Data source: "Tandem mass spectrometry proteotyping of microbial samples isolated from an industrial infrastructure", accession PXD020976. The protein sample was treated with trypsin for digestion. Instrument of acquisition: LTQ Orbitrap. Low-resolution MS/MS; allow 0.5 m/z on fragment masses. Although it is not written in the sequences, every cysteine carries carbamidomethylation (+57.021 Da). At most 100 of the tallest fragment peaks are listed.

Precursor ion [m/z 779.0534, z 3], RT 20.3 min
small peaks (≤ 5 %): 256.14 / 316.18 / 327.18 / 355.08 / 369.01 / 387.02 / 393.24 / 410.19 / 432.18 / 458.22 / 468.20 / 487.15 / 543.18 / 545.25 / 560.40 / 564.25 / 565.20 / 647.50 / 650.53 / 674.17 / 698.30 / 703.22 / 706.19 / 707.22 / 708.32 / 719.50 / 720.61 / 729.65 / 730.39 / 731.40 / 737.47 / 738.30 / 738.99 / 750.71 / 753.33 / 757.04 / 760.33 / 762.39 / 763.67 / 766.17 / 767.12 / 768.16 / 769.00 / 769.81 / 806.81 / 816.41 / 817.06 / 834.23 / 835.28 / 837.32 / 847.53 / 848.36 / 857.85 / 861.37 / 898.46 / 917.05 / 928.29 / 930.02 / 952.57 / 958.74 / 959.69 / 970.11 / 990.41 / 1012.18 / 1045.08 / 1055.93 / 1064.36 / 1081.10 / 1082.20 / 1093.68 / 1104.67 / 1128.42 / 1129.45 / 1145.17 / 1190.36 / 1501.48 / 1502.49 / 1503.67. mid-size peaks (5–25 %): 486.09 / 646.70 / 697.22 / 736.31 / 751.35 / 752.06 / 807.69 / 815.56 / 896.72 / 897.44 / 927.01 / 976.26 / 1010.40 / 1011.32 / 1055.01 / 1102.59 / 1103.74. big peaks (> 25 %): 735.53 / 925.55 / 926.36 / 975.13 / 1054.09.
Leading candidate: MPSAVGYQPTLAEEMGKLQER - near certain, 99%
Modifications: none
Elemental formula: C100H163N27O33S2
Theoretical neutral mass: 2334.1348 Da
Share of listed intensity explained: 56%
Bonds covered: 11 of 20
Source protein: ATP synthase subunit beta (atpD, A0AAW4QE12)
Protein positions: 270-290
Precursor neutral mass: 2334.138 Da
Order not shown by the fragments: P9-A12, E13-M15, G16-K17, L18-R21
Peak identities: {"b(4)": 387.02, "a(5)": 458.22, "b(5)-H2O": 468.20, "b(5)": 486.09, "b(5) M+1": 487.15, "b(6)": 543.18, "y(4)": 545.25, "y(9)²⁺": 560.40, "y(17)³⁺": 650.53, "y(19)-H2O³⁺": 697.22, "b(7)": 706.19, "y(6)": 730.39, "y(6) M+1": 731.40, "y(20)³⁺": 735.53, "y(13)²⁺": 751.35, "y(14)²⁺": 815.56, "b(8)": 834.23, "b(8) M+1": 835.28, "y(15)²⁺": 897.44, "y(16)²⁺": 925.55, "y(17)²⁺": 975.13, "y(18)²⁺": 1010.40, "y(19)-H2O²⁺": 1045.08, "y(19)²⁺": 1054.09, "y(20)²⁺ or y(9)-NH3": 1102.59}